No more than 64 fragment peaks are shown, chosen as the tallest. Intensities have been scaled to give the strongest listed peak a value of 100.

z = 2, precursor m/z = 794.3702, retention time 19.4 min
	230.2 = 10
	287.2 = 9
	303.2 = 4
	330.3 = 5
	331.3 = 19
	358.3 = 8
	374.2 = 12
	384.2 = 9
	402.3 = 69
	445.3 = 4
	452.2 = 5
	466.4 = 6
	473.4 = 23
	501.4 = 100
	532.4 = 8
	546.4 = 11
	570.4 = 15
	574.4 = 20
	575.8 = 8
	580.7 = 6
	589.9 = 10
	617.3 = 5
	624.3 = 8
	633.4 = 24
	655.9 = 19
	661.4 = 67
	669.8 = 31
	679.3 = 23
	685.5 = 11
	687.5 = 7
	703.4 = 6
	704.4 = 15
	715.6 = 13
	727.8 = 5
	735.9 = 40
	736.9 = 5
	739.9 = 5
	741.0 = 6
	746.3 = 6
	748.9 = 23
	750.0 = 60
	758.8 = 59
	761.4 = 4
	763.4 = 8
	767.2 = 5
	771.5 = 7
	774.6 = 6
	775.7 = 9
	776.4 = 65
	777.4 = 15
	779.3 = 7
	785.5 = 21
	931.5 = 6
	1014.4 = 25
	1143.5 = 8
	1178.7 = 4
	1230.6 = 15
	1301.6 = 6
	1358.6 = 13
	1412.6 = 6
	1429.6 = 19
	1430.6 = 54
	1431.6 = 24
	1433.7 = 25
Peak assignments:
| m/z | ion |
|---|---|
| 1014.4 | y6 |
| 1143.5 | y7 +E |
| 1230.6 | y8 +S |
| 1301.6 | y9 +A |
| 287.2 | b1 +[TMT6plex]-G |
| 358.3 | b2 +A |
| 445.3 | b3 +S |
| 574.4 | b4 +E |
| 931.5 | b5 +K[TMT6plex] |
| 466.4 | b5^2 |
| 1178.7 | b7 +C[Carbamidomethyl]S |
| 589.9 | b7^2 |
| 669.8 | b8^2 +C[Carbamidomethyl] |
| 750.0 | b9^2 +C[Carbamidomethyl] |
| 330.3 | a2 |
| 546.4 | a4 or b6^2 |
| 785.5 | precursor-H2O^2 |
ID: [TMT6plex]-GASEK[TMT6plex]C[Carbamidomethyl]SC[Carbamidomethyl]C[Carbamidomethyl]A - 99%
Explained intensity: 22% | Cleavages seen: 8 of 9 | Neutral mass: 1586.726 Da | Residues the ladder does not order: C6-S7

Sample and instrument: The sample material stems from Homo sapiens. Sample conditions: fraction: 17. Protease: trypsin. Mass spectrometer Orbitrap Fusion Lumos, fragmentation CID. MS2 resolution: low (0.5 m/z tolerance).